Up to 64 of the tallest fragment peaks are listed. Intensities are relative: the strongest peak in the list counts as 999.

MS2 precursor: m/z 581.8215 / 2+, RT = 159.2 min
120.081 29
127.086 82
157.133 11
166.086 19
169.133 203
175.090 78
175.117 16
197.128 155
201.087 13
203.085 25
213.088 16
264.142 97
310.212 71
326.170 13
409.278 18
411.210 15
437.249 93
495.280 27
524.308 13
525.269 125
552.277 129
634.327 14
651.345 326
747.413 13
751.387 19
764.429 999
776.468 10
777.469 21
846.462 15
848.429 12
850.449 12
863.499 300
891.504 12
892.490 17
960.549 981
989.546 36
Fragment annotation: 175.117: y(1) | 437.249: y(3) | 552.277: y(4) | 651.345: y(5) | 764.429: y(6) | 863.499: y(7) | 960.549: y(8) | 203.085: b(2) | 175.090: a(2) | 169.133: int(PV-CO) | 197.128: int(PV) | 310.212: int(PVL) | 409.278: int(PVLV) | 524.308: int(PVLVD)
Putative peptide: AMPVLVDYVR
Reliability: 0.99
PTMs: none
Theoretical neutral mass: 1161.6216 Da
Precursor mass error: +5.9 ppm
Matched intensity: 84%
Cleavages seen: 7 of 9
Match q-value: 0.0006
Taxon: Schaalia odontolytica
Observed mass: 1161.628 Da
Termini: one end was not made by the enzyme
Order not shown by the fragments: A1-M2, Y8-V9

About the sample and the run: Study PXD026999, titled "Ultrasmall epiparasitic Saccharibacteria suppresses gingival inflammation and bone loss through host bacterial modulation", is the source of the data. Source species: Schaalia odontolytica. Sample details: material: cell wall; medium: brain heart infusion (BHI) broth; time: 24 h growth; extract: mutanolysin-released cell wall proteins. Enzyme: trypsin. For these measurements the instrument was Orbitrap Fusion.